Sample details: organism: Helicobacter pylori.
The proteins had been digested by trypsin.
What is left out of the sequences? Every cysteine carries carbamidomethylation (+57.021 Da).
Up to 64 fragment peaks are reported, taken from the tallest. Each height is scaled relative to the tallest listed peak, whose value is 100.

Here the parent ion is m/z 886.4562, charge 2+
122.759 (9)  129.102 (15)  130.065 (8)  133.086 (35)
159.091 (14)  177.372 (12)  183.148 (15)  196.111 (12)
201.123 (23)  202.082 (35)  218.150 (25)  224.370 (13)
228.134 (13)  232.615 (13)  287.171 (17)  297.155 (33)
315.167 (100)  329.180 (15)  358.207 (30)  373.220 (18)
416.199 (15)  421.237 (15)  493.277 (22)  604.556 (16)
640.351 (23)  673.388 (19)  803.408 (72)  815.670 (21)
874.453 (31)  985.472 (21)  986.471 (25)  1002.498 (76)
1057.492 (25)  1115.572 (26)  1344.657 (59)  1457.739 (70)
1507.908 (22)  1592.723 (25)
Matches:
  NSLIDNIQAYFFQAK, probability 0.50
  NSLLDNIQAYFFQAK, probability 0.50
Matched peaks for the first candidate:
y1-H2O 129.10
y2-NH3 201.12
b2 202.08
y2 218.15
int. NI 228.13
a3 287.17
b3-H2O 297.16
b3 315.17
y3-NH3 329.18
y4 493.28
y5 640.35
y6 803.41
y7 874.45
y8-NH3 985.47
y8-NH3 iso1 986.47
y8 1002.50
y11 1344.66
y12 1457.74